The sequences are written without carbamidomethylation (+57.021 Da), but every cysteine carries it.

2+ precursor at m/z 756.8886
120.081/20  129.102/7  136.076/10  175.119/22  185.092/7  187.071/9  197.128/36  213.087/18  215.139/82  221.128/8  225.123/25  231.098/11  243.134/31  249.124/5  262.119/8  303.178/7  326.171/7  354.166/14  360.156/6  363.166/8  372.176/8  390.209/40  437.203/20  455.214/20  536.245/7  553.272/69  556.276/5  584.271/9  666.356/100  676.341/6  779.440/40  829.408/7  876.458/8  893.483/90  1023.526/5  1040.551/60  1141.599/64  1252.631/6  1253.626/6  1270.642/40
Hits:
#1 ELETFNILYSQR	99%
Modified residues: none; Calculated monoisotopic mass: 1511.7620 Da; Error: +0.4 ppm; Backbone bonds with an ion: 10 of 11; Precursor neutral mass: 1511.763 Da; Order not fixed by the main ion series: E1-L2
Fragment ions:
120.081/20 [immonium F]  129.102/7 [?]  136.076/10 [immonium Y]  175.119/22 [y1+]  185.092/7 [?]  187.071/9 [?]  197.128/36 [?]  213.087/18 [int. ET-H2O]  215.139/82 [a2+]  221.128/8 [int. TF-CO]  225.123/25 [b2-H2O+]  231.098/11 [int. ET]  243.134/31 [b2+]  249.124/5 [int. TF]  262.119/8 [int. FN]  303.178/7 [y2+]  326.171/7 [?]  354.166/14 [b3-H2O+]  360.156/6 [?]  363.166/8 [int. TFN]  372.176/8 [b3+]  390.209/40 [y3+]  437.203/20 [?]  455.214/20 [b4-H2O+]  536.245/7 [y4-NH3+]  553.272/69 [y4+]  556.276/5 [?]  584.271/9 [?]  666.356/100 [y5+]  676.341/6 [?]  779.440/40 [y6+]  829.408/7 [b7-H2O+]  876.458/8 [y7-NH3+]  893.483/90 [y7+]  1023.526/5 [y8-NH3+]  1040.551/60 [y8+]  1141.599/64 [y9+]  1252.631/6 [y10-H2O+]  1253.626/6 [y10-NH3+]  1270.642/40 [y10+]

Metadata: The sample was digested using trypsin. Mass spectrometer Orbitrap Exploris 480, fragmentation HCD.